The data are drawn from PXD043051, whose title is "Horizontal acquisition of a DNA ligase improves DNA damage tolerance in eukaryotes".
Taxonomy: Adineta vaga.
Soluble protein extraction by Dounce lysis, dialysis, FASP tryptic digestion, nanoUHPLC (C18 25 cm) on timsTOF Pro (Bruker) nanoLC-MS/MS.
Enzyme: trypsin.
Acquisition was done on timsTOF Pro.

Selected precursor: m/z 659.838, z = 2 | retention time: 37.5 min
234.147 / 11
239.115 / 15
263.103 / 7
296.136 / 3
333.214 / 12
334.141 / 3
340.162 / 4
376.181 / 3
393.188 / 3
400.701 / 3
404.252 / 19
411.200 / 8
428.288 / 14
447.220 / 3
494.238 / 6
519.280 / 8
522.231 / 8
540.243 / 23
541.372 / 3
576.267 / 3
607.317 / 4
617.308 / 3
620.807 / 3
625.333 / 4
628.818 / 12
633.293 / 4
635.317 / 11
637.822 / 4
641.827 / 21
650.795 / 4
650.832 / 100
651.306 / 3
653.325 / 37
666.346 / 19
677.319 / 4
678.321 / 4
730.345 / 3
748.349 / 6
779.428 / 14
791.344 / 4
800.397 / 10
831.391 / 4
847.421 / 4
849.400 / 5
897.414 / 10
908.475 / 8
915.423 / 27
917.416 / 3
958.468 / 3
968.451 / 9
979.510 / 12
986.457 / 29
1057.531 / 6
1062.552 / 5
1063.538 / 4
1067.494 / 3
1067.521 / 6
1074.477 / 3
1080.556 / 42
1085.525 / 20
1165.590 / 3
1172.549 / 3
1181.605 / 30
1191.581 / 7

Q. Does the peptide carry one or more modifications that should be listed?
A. None.

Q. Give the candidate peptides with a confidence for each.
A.
- HTTAEIFDAVSK 0.99

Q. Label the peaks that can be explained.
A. 234.15 y2 | 333.21 y3 | 404.25 y4 | 519.28 y5 | 666.35 y6 | 779.43 y7 | 908.48 y8 | 979.51 y9 | 1080.56 y10 | 1181.61 y11 | 239.12 b2 | 340.16 b3 | 411.20 b4 | 540.24 b5 | 653.33 b6 | 800.40 b7 | 400.70 b7++ | 915.42 b8 | 986.46 b9 | 1085.53 b10 | 1172.55 b11 | 1062.55 y10-H2O | 1063.54 y10-NH3 | 393.19 b4-H2O | 522.23 b5-H2O | 635.32 b6-H2O | 897.41 b8-H2O | 968.45 b9-H2O | 1067.52 b10-H2O | 625.33 a6 | 958.47 a9 | 1057.53 a10 | 650.83 parent-H2O++ | 263.10 internal FD | 334.14 internal FDA

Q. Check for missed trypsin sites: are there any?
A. Missed cleavages: none.

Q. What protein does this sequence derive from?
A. SCD domain-containing protein (IZO911_LOCUS15357, A0A814DM49, Adineta steineri), residues 644 to 655 (shared; other genes: 5).